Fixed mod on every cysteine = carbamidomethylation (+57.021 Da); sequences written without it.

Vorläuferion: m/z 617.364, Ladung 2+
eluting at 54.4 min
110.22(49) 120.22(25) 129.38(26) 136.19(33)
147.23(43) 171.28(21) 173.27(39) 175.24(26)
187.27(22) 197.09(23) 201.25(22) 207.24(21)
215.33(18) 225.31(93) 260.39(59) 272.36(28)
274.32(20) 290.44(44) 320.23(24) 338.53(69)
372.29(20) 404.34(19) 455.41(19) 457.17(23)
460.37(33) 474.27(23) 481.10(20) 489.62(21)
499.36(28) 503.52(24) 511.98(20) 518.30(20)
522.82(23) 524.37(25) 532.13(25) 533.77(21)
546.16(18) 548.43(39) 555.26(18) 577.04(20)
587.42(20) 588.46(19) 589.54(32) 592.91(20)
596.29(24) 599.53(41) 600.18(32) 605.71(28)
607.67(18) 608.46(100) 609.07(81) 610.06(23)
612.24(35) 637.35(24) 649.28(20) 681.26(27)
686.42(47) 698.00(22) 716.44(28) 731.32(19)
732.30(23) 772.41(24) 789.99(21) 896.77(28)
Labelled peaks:
147.23  y1+
207.24  b2-H2O+
225.31  b2+
260.39  y2+
320.23  b3-H2O+
338.53  b3+
460.37  y4+
548.43  b5+
589.54  y5+
608.46  prec-H2O++
686.42  y6+
896.77  y8+
Possible peptides:
* HSIPLPESILK: very strong
PTMs: none | Molecular formula: C57H96N14O16 | Share of listed intensity explained: 31% | Cleavages seen: 7 of 10 | Source protein: Visual system homeobox 2 (Vsx2, Q61412) | Protein positions: 228-238 | Taxon: Mus musculus | Neutral mass: 1232.713 Da

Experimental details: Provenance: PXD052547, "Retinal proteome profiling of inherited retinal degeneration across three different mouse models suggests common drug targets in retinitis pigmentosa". Sampled organism(s): Mus musculus. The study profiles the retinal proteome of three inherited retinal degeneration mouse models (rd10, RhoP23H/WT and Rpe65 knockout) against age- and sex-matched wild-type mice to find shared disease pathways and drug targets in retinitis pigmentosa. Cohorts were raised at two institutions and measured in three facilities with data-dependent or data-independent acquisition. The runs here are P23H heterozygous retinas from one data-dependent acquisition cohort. Conditions of this sample: material: retina; genotype: RhoP23H/WT heterozygous; health: retinitis pigmentosa model (autosomal dominant). The proteins underwent trypsin digestion. The fragmentation method was HCD, and the measurements were made on Orbitrap Fusion Lumos. The fragment scans are low resolution (about ±0.5 m/z).